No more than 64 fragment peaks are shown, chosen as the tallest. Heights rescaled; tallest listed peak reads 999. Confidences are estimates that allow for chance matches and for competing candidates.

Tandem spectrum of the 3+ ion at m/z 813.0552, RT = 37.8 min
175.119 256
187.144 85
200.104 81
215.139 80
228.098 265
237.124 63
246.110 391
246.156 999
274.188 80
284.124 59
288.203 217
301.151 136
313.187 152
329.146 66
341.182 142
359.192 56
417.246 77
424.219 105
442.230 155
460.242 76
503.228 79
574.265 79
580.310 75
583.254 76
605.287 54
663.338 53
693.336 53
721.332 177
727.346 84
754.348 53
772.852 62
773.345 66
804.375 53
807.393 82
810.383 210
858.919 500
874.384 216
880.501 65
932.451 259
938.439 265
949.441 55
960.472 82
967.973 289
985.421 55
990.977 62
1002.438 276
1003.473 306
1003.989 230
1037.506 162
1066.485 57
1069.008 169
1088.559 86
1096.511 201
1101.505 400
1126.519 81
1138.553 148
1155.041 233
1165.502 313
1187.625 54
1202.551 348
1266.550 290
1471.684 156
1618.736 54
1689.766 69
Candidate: KGDMAAFPLSAAGRDEQAYPDAR
Confidence in the match: almost certain
Also possible: none
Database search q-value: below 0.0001; Protein: Cytochrome P450 (FRAAL4113, Q0RIB5); Protein positions: 297-319; Species: Frankia alni; Neutral mass: 2436.144 Da
Explained peaks:
y1	175.119
y2	246.156
y8	949.441
y15 2+	810.383
y16 2+	858.919
y17 2+	932.451
y18 2+	967.973
y20 2+	1069.008
y21 2+	1126.519
y22 2+	1155.041
b3	301.151
b5	503.228
b6	574.265
b7	721.332
b21 2+	1096.511
y10-H2O	1202.551
b3-NH3	284.124
b15-NH3	1471.684
a7	693.336
int. QA	200.104
int. EQA	329.146

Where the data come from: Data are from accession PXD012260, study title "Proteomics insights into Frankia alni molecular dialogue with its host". Sample: Frankia alni ACN14a. Recorded for this sample: strain: ACN14a. The peptides come from proteins digested with trypsin. Acquisition instrument: Q Exactive.